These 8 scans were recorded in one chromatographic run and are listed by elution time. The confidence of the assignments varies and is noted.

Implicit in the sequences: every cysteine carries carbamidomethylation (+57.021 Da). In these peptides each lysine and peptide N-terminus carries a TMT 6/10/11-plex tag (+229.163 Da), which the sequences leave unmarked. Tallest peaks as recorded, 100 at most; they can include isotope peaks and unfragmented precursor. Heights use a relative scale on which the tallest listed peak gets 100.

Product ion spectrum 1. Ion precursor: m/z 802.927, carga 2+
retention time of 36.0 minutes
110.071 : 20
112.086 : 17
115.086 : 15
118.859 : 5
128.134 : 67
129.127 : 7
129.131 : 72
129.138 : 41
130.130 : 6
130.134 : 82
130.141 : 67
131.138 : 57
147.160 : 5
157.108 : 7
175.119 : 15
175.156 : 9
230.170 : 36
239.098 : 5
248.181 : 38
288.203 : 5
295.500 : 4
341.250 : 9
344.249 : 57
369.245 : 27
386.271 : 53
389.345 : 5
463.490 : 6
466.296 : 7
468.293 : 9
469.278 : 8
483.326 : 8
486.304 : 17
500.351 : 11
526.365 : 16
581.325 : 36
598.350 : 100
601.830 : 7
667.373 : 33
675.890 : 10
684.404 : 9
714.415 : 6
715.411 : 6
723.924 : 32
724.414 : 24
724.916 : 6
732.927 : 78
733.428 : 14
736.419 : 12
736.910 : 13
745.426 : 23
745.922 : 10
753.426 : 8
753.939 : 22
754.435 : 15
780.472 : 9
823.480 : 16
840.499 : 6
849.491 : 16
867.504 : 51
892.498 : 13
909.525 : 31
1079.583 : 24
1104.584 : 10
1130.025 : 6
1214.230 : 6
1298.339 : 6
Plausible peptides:
1. RPDS(ph)PTRPTLR | 0.99
Molecular formula: C62[13C]4H115N21[15N]O22P; Monoisotopic mass: 1603.8398 Da; Protein's organism: Homo sapiens; Precursor neutral mass: 1603.839 Da
Peak labels:
ion	m/z
imm R-NH3	112.086
tag reporter	128.134
tag reporter	129.127
tag reporter	129.131
tag reporter	129.138
tag reporter	130.130
tag reporter	130.134
tag reporter	130.141
tag reporter	131.138
y1-H2O	157.108
y1	175.119
cleaved tag	230.170
y2	288.203
b1	386.271
b2-NH3	466.296
y4-H2O	468.293
y4-NH3	469.278
b2	483.326
y4	486.304
b3-NH3	581.325
b3	598.350
b4-H3PO4	667.373
precursor-H3PO4(2+)	753.939
precursor-H3PO4(2+) isotope	754.435
y7-NH3	823.480
y7	840.499
y8-H3PO4	909.525

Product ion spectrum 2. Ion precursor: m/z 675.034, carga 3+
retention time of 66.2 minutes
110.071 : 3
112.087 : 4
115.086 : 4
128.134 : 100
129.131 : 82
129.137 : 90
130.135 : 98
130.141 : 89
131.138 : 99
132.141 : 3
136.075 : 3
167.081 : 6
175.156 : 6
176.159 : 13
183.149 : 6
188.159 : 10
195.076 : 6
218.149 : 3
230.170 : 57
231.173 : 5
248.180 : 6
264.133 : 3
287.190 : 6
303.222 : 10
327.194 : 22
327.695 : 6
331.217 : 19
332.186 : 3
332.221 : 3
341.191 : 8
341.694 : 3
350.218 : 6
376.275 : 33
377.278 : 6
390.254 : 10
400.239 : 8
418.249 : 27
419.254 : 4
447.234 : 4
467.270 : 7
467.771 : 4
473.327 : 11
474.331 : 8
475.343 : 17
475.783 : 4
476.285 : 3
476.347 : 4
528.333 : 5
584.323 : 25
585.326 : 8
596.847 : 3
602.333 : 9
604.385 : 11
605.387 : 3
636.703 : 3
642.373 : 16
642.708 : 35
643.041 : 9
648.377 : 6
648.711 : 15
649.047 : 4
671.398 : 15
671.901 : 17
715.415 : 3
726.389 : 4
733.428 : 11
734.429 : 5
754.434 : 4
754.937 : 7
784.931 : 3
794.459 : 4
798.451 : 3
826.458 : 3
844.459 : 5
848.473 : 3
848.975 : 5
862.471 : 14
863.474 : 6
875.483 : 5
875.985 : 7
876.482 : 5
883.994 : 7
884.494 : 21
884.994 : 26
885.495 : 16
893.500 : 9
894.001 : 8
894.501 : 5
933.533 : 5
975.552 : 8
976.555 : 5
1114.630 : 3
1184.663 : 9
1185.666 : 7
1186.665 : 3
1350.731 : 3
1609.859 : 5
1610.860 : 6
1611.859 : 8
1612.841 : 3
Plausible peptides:
1. TSPS(ph)PIRIEEEVK | 0.99
Molecular formula: C80[13C]8H150N19[15N]2O30P; Monoisotopic mass: 2022.0804 Da; Protein's organism: Homo sapiens; Precursor neutral mass: 2022.080 Da
Peak labels:
ion	m/z
imm R-NH3	112.087
tag reporter	128.134
tag reporter	129.131
tag reporter	129.137
tag reporter	130.135
tag reporter	130.141
tag reporter	131.138
tag reporter isotope	132.141
cleaved tag	230.170
cleaved tag isotope	231.173
a1	303.222
b1	331.217
b1 isotope	332.221
y1	376.275
y1 isotope	377.278
a2	390.254
b2-H2O	400.239
b2	418.249
b2 isotope	419.254
y2	475.343
b7-H3PO4(2+)	475.783
b7-H3PO4(2+) isotope	476.285
y2 isotope	476.347
b4-H3PO4	584.323
b4-H3PO4 isotope	585.326
b9-H3PO4(2+)	596.847
y3	604.385
y3 isotope	605.387
precursor-H3PO4(3+)	642.373
precursor-H3PO4(3+) isotope	642.708
precursor-H3PO4(3+) 2nd isotope	643.041
y9(2+)	671.398
y9(2+) isotope	671.901
y4-H2O	715.415
y4	733.428
y4 isotope	734.429
y11-H3PO4(2+)	754.434
y11-H3PO4(2+) isotope	754.937
b6-H3PO4	794.459
y5-H2O	844.459
y5	862.471
y5 isotope	863.474
y6	975.552
y6 isotope	976.555
y7-NH3	1114.630

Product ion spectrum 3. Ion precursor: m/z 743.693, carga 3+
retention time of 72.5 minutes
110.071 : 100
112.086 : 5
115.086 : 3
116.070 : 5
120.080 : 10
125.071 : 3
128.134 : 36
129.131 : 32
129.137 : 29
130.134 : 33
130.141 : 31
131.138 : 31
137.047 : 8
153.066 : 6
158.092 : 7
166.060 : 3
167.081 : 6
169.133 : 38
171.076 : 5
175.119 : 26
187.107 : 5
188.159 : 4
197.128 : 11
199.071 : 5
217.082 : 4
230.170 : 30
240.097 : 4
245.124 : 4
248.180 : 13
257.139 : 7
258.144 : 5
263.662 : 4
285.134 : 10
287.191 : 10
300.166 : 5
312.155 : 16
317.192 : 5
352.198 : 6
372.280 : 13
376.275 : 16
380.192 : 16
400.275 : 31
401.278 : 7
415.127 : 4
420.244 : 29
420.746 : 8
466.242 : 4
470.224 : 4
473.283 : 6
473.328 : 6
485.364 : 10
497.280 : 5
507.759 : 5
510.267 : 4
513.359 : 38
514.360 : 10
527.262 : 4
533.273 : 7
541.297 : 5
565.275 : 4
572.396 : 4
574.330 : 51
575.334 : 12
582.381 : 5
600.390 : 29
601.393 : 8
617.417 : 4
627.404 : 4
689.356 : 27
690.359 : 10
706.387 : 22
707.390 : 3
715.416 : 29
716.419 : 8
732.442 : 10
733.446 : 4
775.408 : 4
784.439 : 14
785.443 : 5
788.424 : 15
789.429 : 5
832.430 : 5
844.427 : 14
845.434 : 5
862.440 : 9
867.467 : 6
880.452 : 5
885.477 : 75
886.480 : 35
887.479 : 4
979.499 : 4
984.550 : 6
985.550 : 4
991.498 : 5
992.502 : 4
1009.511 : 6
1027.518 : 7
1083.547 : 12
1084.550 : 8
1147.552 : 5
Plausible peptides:
1. GLLSDS(ph)M(ox)TDVPVDTGVAAR | 0.90
2. GLLSDSM(ox)T(ph)DVPVDTGVAAR | 0.10
Molecular formula: C87[13C]4H155N23[15N]O36PS; Monoisotopic mass: 2228.0599 Da; Protein's organism: Homo sapiens; Precursor neutral mass: 2228.057 Da
Peak labels (first sequence):
ion	m/z
imm R-NH3	112.086
tag reporter	128.134
tag reporter	129.131
tag reporter	129.137
tag reporter	130.134
tag reporter	130.141
tag reporter	131.138
y1-NH3	158.092
VP-CO internal	169.133
y1	175.119
VP internal	197.128
TD-H2O internal	199.071
TD internal	217.082
cleaved tag	230.170
TGV internal	258.144
b1	287.191
y3-NH3	300.166
DVP internal	312.155
y3	317.192
a2	372.280
b2	400.275
b2 isotope	401.278
PVDTG internal	470.224
y5	473.283
a3	485.364
b3	513.359
b3 isotope	514.360
a4	572.396
y6	574.330
y6 isotope	575.334
b4-H2O	582.381
b4	600.390
b4 isotope	601.393
y7	689.356
y7 isotope	690.359
b5	715.416
b5 isotope	716.419
b6-H3PO4	784.439
b6-H3PO4 isotope	785.443
y8	788.424
y8 isotope	789.429
y9-H2O	867.467
y9	885.477
y9 isotope	886.480
y9 2nd isotope	887.479
y10	984.550
y10 isotope	985.550
b9-H3PO4	1147.552

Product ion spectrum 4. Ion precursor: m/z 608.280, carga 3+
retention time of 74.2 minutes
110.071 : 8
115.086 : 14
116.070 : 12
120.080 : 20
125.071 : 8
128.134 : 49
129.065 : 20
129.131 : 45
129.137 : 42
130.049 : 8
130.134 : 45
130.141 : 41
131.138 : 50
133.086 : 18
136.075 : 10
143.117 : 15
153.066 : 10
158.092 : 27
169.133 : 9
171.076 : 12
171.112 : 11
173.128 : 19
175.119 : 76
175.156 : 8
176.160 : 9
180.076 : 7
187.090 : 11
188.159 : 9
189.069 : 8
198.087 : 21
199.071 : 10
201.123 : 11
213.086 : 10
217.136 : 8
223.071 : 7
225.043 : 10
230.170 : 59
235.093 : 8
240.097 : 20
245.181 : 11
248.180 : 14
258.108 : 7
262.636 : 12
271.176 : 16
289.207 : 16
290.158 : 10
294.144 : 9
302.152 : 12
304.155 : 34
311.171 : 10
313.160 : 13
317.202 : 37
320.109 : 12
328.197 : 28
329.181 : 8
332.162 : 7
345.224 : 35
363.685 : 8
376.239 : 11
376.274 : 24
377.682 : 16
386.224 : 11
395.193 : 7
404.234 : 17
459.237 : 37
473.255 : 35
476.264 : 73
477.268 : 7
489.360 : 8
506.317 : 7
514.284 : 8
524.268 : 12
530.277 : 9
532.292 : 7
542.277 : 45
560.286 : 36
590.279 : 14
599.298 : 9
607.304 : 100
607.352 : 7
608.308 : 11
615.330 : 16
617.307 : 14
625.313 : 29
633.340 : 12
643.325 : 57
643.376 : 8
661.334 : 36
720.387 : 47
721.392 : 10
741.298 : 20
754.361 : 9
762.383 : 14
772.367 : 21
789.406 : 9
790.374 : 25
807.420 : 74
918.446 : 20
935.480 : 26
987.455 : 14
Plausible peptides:
1. SSS(ph)STEQSLMMGLR | 0.70
2. SSSS(ph)TEQSLMMGLR | 0.20
Protein's organism: Homo sapiens; Precursor neutral mass: 1821.818 Da
Peak labels (first sequence):
ion	m/z
tag reporter	128.134
tag reporter	129.131
tag reporter	129.137
tag reporter	130.134
tag reporter	130.141
tag reporter	131.138
GL-CO internal	143.117
y1-NH3	158.092
GL internal	171.112
SL-CO internal	173.128
y1	175.119
MG internal	189.069
SL internal	201.123
cleaved tag	230.170
EQ-H2O internal	240.097
EQ internal	258.108
y2-NH3	271.176
a1	289.207
MGL internal	302.152
y5(2+)	304.155
QSL-H2O internal	311.171
b1	317.202
MMG internal	320.109
y3-NH3	328.197
QSL internal	329.181
SLM internal	332.162
y3	345.224
a2	376.239
b2-H2O	386.224
b2	404.234
y4-NH3	459.237
b3-H3PO4	473.255
y4	476.264
y4 isotope	477.268
b4-H3PO4	560.286
y5-NH3	590.279
b5-H3PO4	661.334
y6	720.387
y6 isotope	721.392
b5-H2O	741.298
y7-H2O	789.406
b6-H3PO4	790.374
y7	807.420
y8	935.480

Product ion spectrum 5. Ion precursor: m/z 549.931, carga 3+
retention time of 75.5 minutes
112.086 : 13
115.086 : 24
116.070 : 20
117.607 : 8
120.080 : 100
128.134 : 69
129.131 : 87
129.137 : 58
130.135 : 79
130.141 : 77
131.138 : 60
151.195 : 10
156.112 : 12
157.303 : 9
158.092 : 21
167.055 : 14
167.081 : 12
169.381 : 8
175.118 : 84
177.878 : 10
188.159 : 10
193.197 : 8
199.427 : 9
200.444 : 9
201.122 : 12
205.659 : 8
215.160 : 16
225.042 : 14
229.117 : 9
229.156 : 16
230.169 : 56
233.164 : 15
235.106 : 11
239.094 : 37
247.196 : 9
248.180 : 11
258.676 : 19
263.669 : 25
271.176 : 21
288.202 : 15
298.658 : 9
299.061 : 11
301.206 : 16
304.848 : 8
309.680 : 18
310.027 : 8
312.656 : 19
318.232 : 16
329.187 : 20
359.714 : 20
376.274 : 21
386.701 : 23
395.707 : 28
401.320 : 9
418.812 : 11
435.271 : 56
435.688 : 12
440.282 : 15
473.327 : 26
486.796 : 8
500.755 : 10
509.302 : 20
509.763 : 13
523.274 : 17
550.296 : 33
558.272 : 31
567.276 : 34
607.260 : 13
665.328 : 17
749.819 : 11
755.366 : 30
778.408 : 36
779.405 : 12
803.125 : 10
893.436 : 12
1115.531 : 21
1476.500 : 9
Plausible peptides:
1. ARS(ph)MDIDDFIR | 0.99
Molecular formula: C64[13C]4H112N18[15N]O24PS; Monoisotopic mass: 1646.7690 Da; Protein's organism: Homo sapiens; Precursor neutral mass: 1646.771 Da
Peak labels:
ion	m/z
imm R-NH3	112.086
imm F	120.080
tag reporter	128.134
tag reporter	129.131
tag reporter	129.137
tag reporter	130.135
tag reporter	130.141
tag reporter	131.138
y1-NH3	158.092
y1	175.118
DI-CO internal	201.122
DI internal	229.117
b2(2+)	229.156
cleaved tag	230.169
b3-H3PO4(2+)	263.669
y2-NH3	271.176
y2	288.202
b1	301.206
b3(2+)	312.656
b4-H3PO4(2+)	329.187
b5-H3PO4(2+)	386.701
y3	435.271
b5(2+)	435.688
b2-NH3	440.282
b7-H3PO4(2+)	500.755
b8-H3PO4(2+)	558.272
b8(2+)	607.260
y5	665.328
y6	778.408
y6 isotope	779.405
y7	893.436
b8-H3PO4	1115.531

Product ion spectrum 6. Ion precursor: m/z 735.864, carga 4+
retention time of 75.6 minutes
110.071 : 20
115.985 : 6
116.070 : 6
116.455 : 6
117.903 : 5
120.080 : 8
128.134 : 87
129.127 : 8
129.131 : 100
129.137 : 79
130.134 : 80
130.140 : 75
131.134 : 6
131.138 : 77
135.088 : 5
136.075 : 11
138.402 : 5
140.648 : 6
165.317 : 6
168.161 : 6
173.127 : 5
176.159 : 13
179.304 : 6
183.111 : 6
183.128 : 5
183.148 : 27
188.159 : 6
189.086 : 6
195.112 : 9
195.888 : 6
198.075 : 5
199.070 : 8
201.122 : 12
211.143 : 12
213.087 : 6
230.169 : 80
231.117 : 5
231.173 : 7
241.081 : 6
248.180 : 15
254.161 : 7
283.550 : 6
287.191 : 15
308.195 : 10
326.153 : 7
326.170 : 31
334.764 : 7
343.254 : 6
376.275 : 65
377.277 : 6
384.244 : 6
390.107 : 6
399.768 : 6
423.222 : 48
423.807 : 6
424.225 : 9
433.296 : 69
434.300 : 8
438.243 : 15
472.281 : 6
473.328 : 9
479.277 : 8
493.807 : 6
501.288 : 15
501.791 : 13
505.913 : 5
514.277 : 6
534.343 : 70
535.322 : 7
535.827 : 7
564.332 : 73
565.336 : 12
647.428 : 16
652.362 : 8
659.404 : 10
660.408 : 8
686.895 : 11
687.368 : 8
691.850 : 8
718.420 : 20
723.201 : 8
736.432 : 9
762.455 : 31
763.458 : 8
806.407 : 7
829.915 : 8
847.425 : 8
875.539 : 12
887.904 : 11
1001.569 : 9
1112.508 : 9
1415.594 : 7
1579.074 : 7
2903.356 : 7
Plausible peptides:
1. GPPT(ph)PRTT(ph)PTMSEEPPLDLTGK | 0.50
2. GPPT(ph)PRT(ph)TPTMSEEPPLDLTGK | 0.10
3. GPPT(ph)PRTTPTMS(ph)EEPPLDLTGK | 0.10
4. GPPT(ph)PRTTPT(ph)MSEEPPLDLTGK | 0.10
Precursor neutral mass: 2939.427 Da
Peak labels (first sequence):
ion	m/z
tag reporter	128.134
tag reporter	129.127
tag reporter	129.131
tag reporter	129.137
tag reporter	130.134
tag reporter	130.140
tag reporter	131.134
tag reporter	131.138
cleaved tag	230.169
cleaved tag isotope	231.173
b1	287.191
PPL internal	308.195
PLD internal	326.170
y1	376.275
y1 isotope	377.277
b2	384.244
PPLD internal	423.222
PPLD internal isotope	424.225
y2	433.296
y2 isotope	434.300
y3	534.343
y8(2+)	535.322
y8(2+) isotope	535.827
b4-H3PO4	564.332
b4-H3PO4 isotope	565.336
y4	647.428
y5	762.455
y5 isotope	763.458
y6	875.539

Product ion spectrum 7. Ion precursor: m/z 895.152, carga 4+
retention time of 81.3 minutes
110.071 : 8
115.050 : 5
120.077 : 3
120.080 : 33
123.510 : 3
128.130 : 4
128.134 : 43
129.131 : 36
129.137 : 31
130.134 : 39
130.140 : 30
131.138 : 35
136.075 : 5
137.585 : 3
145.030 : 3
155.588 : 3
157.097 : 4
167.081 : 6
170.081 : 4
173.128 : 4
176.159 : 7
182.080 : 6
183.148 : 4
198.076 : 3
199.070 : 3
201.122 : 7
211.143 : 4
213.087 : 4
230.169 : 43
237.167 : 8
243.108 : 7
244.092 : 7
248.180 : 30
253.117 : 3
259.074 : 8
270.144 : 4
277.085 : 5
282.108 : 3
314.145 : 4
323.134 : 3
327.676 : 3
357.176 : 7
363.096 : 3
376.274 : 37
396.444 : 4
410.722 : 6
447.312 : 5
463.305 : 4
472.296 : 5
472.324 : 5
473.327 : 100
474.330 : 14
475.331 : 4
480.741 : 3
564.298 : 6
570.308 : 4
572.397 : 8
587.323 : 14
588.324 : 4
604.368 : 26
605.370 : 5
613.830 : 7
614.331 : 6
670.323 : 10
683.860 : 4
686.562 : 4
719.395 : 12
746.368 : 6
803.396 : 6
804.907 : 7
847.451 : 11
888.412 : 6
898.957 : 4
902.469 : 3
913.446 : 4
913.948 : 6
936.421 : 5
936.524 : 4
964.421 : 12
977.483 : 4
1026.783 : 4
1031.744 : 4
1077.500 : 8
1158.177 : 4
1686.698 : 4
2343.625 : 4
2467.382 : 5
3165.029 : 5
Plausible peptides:
1. LEDSEVRS(ph)VAS(ph)NQSEM(ox)EFSSLQDMPK | 0.25
2. LEDSEVRS(ph)VASNQS(ph)EM(ox)EFSSLQDMPK | 0.25
3. LEDSEVRS(ph)VASNQSEM(ox)EFSS(ph)LQDMPK | 0.15
4. LEDSEVRS(ph)VASNQSEM(ox)EFS(ph)SLQDMPK | 0.15
Protein's organism: Homo sapiens; Precursor neutral mass: 3576.579 Da
Peak labels (first sequence):
ion	m/z
imm F	120.080
tag reporter	128.130
tag reporter	128.134
tag reporter	129.131
tag reporter	129.137
tag reporter	130.134
tag reporter	130.140
tag reporter	131.138
SL-CO internal	173.128
SL internal	201.122
cleaved tag	230.169
y2(2+)	237.167
NQ internal	243.108
QD internal	244.092
EM(ox)-H2O internal	259.074
EM(ox) internal	277.085
LQD internal	357.176
y1	376.274
b2	472.296
y2	473.327
y2 isotope	474.330
y2 2nd isotope	475.331
b8-H3PO4(2+)	564.298
b3	587.323
b3 isotope	588.324
y3	604.368
y3 isotope	605.370
b9-H3PO4(2+)	613.830
b9-H3PO4(2+) isotope	614.331
y4	719.395
b5	803.396
y5	847.451
b6	902.469

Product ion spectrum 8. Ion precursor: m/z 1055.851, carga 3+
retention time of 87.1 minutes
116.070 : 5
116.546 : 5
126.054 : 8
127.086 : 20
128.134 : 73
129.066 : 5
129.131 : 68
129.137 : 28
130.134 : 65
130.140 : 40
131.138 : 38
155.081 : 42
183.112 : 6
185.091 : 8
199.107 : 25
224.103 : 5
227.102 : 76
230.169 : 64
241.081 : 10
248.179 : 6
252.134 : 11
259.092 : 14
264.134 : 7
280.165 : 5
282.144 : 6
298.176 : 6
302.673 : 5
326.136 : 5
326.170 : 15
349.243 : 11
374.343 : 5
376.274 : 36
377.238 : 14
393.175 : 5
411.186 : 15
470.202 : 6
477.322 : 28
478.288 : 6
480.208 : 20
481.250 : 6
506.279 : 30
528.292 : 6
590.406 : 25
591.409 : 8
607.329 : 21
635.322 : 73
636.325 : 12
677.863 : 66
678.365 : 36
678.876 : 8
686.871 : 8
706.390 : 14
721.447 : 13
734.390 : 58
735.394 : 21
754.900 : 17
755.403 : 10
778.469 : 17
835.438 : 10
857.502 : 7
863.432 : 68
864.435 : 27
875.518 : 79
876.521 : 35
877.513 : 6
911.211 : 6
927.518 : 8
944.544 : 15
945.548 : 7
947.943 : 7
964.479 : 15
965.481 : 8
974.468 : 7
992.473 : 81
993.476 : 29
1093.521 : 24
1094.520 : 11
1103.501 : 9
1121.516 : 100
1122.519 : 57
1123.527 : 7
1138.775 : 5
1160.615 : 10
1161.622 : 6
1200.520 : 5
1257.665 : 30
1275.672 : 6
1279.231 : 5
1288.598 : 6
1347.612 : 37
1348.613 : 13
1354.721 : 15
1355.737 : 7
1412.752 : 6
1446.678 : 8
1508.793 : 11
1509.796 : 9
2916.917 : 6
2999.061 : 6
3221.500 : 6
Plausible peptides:
1. FEEVEEEPEVIPGPPSES(ph)PGMLTK | 0.98
Molecular formula: C132[13C]8H220N27[15N]2O49PS; Monoisotopic mass: 3164.5282 Da; Protein's organism: Homo sapiens; Precursor neutral mass: 3164.531 Da
Peak labels:
ion	m/z
PG-CO internal	127.086
tag reporter	128.134
tag reporter	129.131
tag reporter	129.137
tag reporter	130.134
tag reporter	130.140
tag reporter	131.138
PG internal	155.081
PS internal	185.091
EP-CO internal	199.107
EP internal	227.102
cleaved tag	230.169
EE-H2O internal	241.081
PGP internal	252.134
EE internal	259.092
PPS-H2O internal	264.134
PPS internal	282.144
PEV internal	326.170
a1	349.243
y1	376.274
b1	377.238
PPSE internal	411.186
y2	477.322
a2	478.288
b2	506.279
y3	590.406
y3 isotope	591.409
a3	607.329
b3	635.322
b3 isotope	636.325
y11-H3PO4(2+)	677.863
y11-H3PO4(2+) isotope	678.365
a4	706.390
y4	721.447
b4	734.390
b4 isotope	735.394
y13-H3PO4(2+)	754.900
y13-H3PO4(2+) isotope	755.403
y5	778.469
a5	835.438
y6-H2O	857.502
b5	863.432
b5 isotope	864.435
y6	875.518
y6 isotope	876.521
y7-H3PO4	944.544
y7-H3PO4 isotope	945.548
a6	964.479
a6 isotope	965.481
b6-H2O	974.468
b6	992.473
b6 isotope	993.476
a7	1093.521
a7 isotope	1094.520
b7-H2O	1103.501
b7	1121.516
b7 isotope	1122.519
b7 2nd isotope	1123.527
y9-H3PO4	1160.615
y9-H3PO4 isotope	1161.622
y10-H3PO4	1257.665
b9	1347.612
b9 isotope	1348.613
y11-H3PO4	1354.721
b10	1446.678
y13-H3PO4	1508.793
y13-H3PO4 isotope	1509.796

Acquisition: The sample under study is from Homo sapiens. The sample: strain: KKU-213; material: biliary tract cancer cells; extract: IMAC phosphopeptide enrichment. Protein cleavage by trypsin. The mass spectrometer used for acquisition was Q Exactive.